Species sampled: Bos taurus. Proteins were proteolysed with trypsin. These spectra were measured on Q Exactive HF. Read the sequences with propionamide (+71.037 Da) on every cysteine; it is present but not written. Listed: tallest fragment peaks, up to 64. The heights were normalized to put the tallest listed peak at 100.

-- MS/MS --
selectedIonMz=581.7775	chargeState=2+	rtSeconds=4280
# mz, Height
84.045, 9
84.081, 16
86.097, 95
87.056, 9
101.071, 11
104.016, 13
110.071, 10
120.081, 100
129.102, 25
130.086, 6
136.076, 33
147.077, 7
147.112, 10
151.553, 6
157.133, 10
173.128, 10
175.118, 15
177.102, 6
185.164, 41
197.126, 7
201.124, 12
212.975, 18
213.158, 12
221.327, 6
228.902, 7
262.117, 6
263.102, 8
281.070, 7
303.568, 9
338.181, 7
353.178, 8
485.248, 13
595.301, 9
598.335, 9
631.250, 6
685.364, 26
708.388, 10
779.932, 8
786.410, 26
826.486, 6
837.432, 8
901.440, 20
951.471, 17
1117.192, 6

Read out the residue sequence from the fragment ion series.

The precursor ion at m/z 581.7775 carries charge 2+, so its neutral mass is 1161.540 Da.

Series: y; read from: C-terminus; start: water plus a proton (19.018):
y1 175.118: +156.100 = R
y2 338.181: +163.063 = Y
y3 485.248: +147.067 = F
y4 598.335: +113.087 = L/I
y5 685.364: +87.029 = S
y6 786.410: +101.046 = T
y7 901.440: +115.030 = D
Delta mass, final y ion to intact peptide (MH+): 261.11 = a gap, perhaps F + N

That gives [gap 261.11]DTSLFYR; these steps do not settle the rest. L stands for leucine or isoleucine, which have the same mass.

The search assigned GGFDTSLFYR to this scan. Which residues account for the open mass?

261.11 Da is GGF, whose residues add up to 261.111.
Calculated mass 1161.545 Da; observed 1161.540 Da.

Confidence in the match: almost certain, 99%
Peak assignments: y1 175.12 | y2 338.18 | y3 485.25 | y4 598.34 | y5 685.36 | y6 786.41 | y7 901.44 | b3 262.12 | a2 87.06 | internal SL-CO 173.13 | internal SL 201.12 | internal FD 263.10 | imm(L/I) 86.10 | imm(F) 120.08 | imm(Y) 136.08